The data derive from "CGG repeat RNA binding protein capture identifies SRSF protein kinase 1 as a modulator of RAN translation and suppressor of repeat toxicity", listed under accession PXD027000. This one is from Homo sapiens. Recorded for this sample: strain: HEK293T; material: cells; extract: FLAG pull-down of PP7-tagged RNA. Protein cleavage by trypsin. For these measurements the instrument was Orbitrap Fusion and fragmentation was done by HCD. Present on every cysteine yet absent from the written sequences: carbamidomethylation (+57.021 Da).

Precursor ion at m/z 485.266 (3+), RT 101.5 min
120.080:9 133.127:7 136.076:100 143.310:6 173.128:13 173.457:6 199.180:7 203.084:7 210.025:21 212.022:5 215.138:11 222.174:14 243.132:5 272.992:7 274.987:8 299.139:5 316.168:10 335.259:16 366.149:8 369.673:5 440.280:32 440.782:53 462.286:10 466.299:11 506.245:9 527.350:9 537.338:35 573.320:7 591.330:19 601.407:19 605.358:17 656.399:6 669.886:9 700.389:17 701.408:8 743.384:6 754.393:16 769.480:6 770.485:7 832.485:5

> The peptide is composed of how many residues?
A total of 12 residues.

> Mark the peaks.
222.174 y2 +AK[+4.0251]; 335.259 y3 +L; 466.299 y4 +M; 537.338 y5 +A; 462.286 b4; 591.330 b5 +E; 754.393 b6 +Y; 133.127 y1-18; 573.320 b5-18; 203.084 int AM; 215.138 int EI-28; 243.132 int EI; 316.168 int AML; 366.149 int YAM; 136.076 Imm-Y

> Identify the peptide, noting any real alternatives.
K[+4.0251]SEIEYYAMLAK[+4.0251]
Conf.: confident, 99%

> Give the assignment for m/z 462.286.
The peak at m/z 462.286 belongs to b4, i.e. the first 4 residues (KSEI), charge 1+.